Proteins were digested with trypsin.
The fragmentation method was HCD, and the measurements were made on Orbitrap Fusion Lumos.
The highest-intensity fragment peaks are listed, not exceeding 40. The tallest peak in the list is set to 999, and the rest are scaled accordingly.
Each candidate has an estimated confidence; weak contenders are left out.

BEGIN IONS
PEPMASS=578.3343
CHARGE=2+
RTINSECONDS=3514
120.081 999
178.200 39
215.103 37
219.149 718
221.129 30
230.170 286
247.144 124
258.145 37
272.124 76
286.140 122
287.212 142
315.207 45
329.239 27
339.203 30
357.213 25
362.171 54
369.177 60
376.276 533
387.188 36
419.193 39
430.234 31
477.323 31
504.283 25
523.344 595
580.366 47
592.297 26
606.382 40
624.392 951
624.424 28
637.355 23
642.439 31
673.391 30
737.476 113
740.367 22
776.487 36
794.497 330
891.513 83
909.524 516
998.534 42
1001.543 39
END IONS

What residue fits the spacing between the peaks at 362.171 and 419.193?
They sit 57.022 apart, and that matches glycine (G) (residue mass 57.021).

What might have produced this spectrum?
FVDGLTFK[TMT6plex]
Reliability: confident, 99%

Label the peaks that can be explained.
376.276,y1 +K[TMT6plex]
523.344,y2 +F
624.392,y3 +T
737.476,y4 +L
794.497,y5 +G
909.524,y6 +D
247.144,b2 +FV
362.171,b3 +D
419.193,b4 +G
606.382,y3-H2O
776.487,y5-H2O
891.513,y6-H2O
219.149,a2
215.103,int(VD)
272.124,int(VDG)
286.140,int(DGL)
387.188,int(DGLT)
120.081,F immonium
230.170,whole tag

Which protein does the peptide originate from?
Putative helicase MOV-10 (Mov10, P23249), residues 438 to 445.